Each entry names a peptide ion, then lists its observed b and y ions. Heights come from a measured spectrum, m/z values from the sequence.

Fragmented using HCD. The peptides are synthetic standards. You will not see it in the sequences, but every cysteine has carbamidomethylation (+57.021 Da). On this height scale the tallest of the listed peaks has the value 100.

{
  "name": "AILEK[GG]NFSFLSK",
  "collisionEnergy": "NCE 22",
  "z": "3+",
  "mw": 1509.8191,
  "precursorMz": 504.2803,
  "mz": [663.856,185.128,581.329,607.314,542.793,728.398,494.297,234.145,720.398,842.441,298.213,347.229,364.703,427.255,669.393,783.436,1084.579],
  "abundance": [100,17,12,9,8,7,5,3,3,3,2,2,1,1,1,1,1],
  "ion": ["y10²⁺","b2","y5","y9²⁺","y8²⁺","y6","y4","y2","y11²⁺","y7","b3","y3","y6²⁺","b4","b5","b6","y8"]
}

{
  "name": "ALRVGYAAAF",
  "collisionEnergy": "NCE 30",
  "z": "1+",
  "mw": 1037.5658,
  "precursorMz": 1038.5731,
  "mz": [341.230,873.494,185.128,802.457,497.319,440.298,731.420,308.160],
  "abundance": [100,80,62,45,27,26,24,20],
  "ion": ["b3","b9","b2","b8","b5","b4","b7","y3"]
}

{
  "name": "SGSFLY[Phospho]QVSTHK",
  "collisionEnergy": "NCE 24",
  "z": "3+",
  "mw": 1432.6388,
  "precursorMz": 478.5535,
  "mz": [645.300,601.784,528.250,673.811,472.251,145.061,471.708,571.320,942.408,232.093,699.378,147.113,284.172,863.333,492.245,1055.492,735.275,236.629,286.164,385.219],
  "abundance": [100,80,77,55,40,34,26,24,18,15,11,10,8,8,6,6,5,3,3,3],
  "ion": ["y10²⁺","y9²⁺","y8²⁺","y11²⁺","y4","b2","y7²⁺","y5","y7","b3","y6","y1","y2","b7","b5","y8","b6","y4²⁺","y5²⁺","y3"]
}

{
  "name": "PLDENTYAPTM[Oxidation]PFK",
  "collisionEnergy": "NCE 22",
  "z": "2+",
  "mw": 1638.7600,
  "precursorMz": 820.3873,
  "mz": [736.370,807.407,904.405,970.470,391.234,833.368,455.214,1185.561,670.304,1071.518,569.257,1429.630,211.144,326.171,1249.541,1314.604,147.113,538.269,715.319,771.861,1102.505,1493.662],
  "abundance": [100,79,46,44,38,31,24,21,19,19,18,18,17,16,14,8,4,3,3,3,2,2],
  "ion": ["y6","y7","b8","y8","y3","b7","b4","y10","b6","y9","b5","y12","b2","b3","b11","y11","y1","y4","y12²⁺","y13²⁺","b10","b13"]
}

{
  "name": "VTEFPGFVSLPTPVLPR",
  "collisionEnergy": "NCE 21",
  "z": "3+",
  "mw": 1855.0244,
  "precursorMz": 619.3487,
  "mz": [779.477,390.242,581.377,291.192,778.377,690.406,201.123,477.234,964.477,1077.562,682.425,877.445,330.166,979.594,446.784,763.940,631.309,272.172,385.256,892.561,539.835,574.287,828.461],
  "abundance": [100,47,31,20,13,12,11,11,11,11,9,8,6,6,5,5,3,2,2,2,1,1,1],
  "ion": ["y7","y7²⁺","y5","y5²⁺","b7","y13²⁺","b2","b4","b9","b10","y6","b8","b3","y9","y8²⁺","y14²⁺","b6","y2","y3","y8","y10²⁺","b5","y15²⁺"]
}

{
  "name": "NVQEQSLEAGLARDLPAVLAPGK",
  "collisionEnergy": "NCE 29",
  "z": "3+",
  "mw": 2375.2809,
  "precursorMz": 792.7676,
  "mz": [301.187,1082.092,1018.063,889.512,953.541,214.119,789.454,342.177,372.224,724.933,845.996,752.466,689.414,471.220,485.308,204.134,147.113,376.737,865.551,604.362,599.278,584.377,660.904,946.497,980.578,1207.716,756.376,812.918,1377.821,1448.858],
  "abundance": [100,69,57,42,41,34,27,23,20,18,16,13,12,10,9,6,5,5,5,4,3,2,2,2,2,2,1,1,1,1],
  "ion": ["y3","y21²⁺","y20²⁺","y18²⁺","y19²⁺","b2","y16²⁺","b3","y4","y15²⁺","y17²⁺","y8","y14²⁺","b4","y5","y2","y1","y8²⁺","y9","y12²⁺","b5","y6","y13²⁺","b18²⁺","y10","y12","b14²⁺","b15²⁺","y14","y15"]
}

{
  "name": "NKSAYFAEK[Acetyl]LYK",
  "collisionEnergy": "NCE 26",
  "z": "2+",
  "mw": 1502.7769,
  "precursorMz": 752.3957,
  "mz": [1261.646,1174.614,1103.577,940.514,243.145,695.374,793.445,330.177,310.176,401.214,564.278,1194.615,593.366,722.408,711.346,147.113,423.260,1357.679,541.269,911.426,1081.531,782.383,597.811],
  "abundance": [100,37,32,31,30,17,15,14,10,9,9,8,7,7,5,4,4,4,3,3,3,2,1],
  "ion": ["y10","y9","y8","y7","b2","y11²⁺","y6","b3","y2","b4","b5","b10","y4","y5","b6","y1","y3","b11","b9²⁺","b8","b9","b7","b10²⁺"]
}

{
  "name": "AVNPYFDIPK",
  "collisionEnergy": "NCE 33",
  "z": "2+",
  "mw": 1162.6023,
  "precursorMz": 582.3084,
  "mz": [879.461,244.166,171.113,440.234,619.345,993.504,782.408,285.156,472.277,357.250,147.113,497.256,382.208],
  "abundance": [100,81,74,64,49,45,32,25,21,20,10,7,1],
  "ion": ["y7","y2","b2","y7²⁺","y5","y8","y6","b3","y4","y3","y1","y8²⁺","b4"]
}

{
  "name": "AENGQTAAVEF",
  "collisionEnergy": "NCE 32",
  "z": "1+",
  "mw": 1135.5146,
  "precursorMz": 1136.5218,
  "mz": [743.332,672.295,201.087,372.151,500.210,601.258,315.130,842.400],
  "abundance": [100,84,71,67,67,65,51,20],
  "ion": ["b8","b7","b2","b4","b5","b6","b3","b9"]
}

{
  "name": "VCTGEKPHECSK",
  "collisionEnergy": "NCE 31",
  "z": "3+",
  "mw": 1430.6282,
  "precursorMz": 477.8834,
  "mz": [586.772,666.787,757.330,536.248,260.106,443.216,523.218,394.175,660.277,234.145,379.169,885.425,507.737,147.113],
  "abundance": [100,70,40,21,18,9,9,7,6,5,5,5,4,3],
  "ion": ["y10²⁺","y11²⁺","y6","y9²⁺","b2","y7²⁺","y4","y3","y5","y2","y6²⁺","y7","y8²⁺","y1"]
}

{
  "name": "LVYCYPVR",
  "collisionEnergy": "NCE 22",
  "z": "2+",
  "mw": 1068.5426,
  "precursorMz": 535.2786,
  "mz": [857.397,429.202,213.160,694.334,534.303,371.240,376.223,478.737,956.466,536.254,175.119,347.671,699.317],
  "abundance": [100,91,48,29,25,11,7,5,5,4,2,2,2],
  "ion": ["y6","y6²⁺","b2","y5","y4","y3","b3","y7²⁺","y7","b4","y1","y5²⁺","b5"]
}

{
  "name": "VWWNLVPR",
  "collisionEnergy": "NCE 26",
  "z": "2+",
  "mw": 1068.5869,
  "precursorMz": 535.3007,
  "mz": [784.446,286.155,598.367,272.172,371.240,175.119,485.767,484.324,699.361,970.526],
  "abundance": [100,42,27,18,16,10,9,7,5,4],
  "ion": ["y6","b2","y5","y2","y3","y1","y7²⁺","y4","b5","y7"]
}